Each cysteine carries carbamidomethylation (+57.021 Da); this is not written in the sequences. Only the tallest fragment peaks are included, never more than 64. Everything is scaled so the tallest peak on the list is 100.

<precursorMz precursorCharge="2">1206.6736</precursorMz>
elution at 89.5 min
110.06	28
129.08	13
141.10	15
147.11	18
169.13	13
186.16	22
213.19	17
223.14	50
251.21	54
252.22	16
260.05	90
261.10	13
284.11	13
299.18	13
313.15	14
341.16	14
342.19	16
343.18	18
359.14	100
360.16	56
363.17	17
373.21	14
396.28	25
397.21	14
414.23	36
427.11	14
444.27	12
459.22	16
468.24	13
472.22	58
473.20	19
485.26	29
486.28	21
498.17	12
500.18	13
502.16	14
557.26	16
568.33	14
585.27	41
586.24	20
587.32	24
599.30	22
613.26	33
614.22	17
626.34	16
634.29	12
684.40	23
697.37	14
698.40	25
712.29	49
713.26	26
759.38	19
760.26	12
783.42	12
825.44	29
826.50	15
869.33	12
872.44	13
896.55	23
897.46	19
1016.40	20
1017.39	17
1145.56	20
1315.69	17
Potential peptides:
  (ac)-M(ox)QVILLDKVANLGSLGDQVNVK - possible
  M(ox)QVILLDK(ac)VANLGSLGDQVNVK - unlikely
  IAVPLM(ox)VARFINRDVCPPSLK - unlikely
Measured neutral mass: 2411.333 Da
Fragment annotation (first sequence):
- y(1)-H2O, 129.08
- y(1), 147.11
- y(3)-H2O, 342.19
- y(3)-NH3, 343.18
- y(4), 459.22
- a(4), 502.16
- y(5), 587.32
- y(12)-H2O++, 613.26
- b(5)-NH3, 626.34
- y(6)-H2O, 684.40
- y(7), 759.38
- y(7) M+1, 760.26
- y(8), 872.44
- y(10), 1016.40

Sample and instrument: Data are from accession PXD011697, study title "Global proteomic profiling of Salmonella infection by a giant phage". In terms of species, the sample is from Salmonella phage SPN3US. Recorded for this sample: material: cells; medium: M9CA medium with glucose. Protein digestion was performed with trypsin. Spectra from Orbitrap Fusion Lumos. The fragment scans are low resolution (about ±0.5 m/z).